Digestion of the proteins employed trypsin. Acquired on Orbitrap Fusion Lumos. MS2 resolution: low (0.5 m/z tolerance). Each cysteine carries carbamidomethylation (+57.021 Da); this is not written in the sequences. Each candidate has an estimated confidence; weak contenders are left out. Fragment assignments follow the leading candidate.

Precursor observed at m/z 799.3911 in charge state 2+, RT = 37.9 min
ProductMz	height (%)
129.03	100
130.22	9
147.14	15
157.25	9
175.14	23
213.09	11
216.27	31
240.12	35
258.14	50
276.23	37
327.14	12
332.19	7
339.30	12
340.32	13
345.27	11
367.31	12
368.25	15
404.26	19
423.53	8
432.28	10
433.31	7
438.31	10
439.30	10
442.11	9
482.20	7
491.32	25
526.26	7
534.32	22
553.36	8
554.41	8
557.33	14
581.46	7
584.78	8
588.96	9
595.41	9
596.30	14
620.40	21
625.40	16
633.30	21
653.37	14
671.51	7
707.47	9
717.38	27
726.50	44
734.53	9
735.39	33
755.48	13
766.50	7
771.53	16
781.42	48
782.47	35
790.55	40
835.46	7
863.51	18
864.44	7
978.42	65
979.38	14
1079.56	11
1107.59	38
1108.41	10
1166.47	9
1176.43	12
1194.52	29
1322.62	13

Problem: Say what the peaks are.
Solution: 147.14 (y1 +K), 276.23 (y2 +E), 404.26 (y3 +K), 491.32 (y4 +S), 620.40 (y5 +E), 735.39 (y6 +D), 258.14 (b2 +RT), 534.32 (b4 +FE), 633.30 (b5 +V), 734.53 (b6 +T), 863.51 (b7 +E), 432.28 (b7^2), 978.42 (b8 +D), 1107.59 (b9 +E), 554.41 (b9^2), 1194.52 (b10 +S), 1322.62 (b11 +K), 726.50 (b12^2 +E), 240.12 (b2-H2O), 835.46 (a7), 1079.56 (a9), 129.03 (a1 or y1-H2O), 717.38 (b6-NH3 or y6-H2O), 790.55 (precursor-H2O^2), 979.38 (b8+i), 1108.41 (b9+i)

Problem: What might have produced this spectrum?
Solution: RTFEVTEDESKEK
Chance of being right: 99%

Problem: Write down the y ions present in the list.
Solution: y1, y2, y3, y4, y5 and y6.

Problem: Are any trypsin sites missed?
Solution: 2 found, after R1 and K11.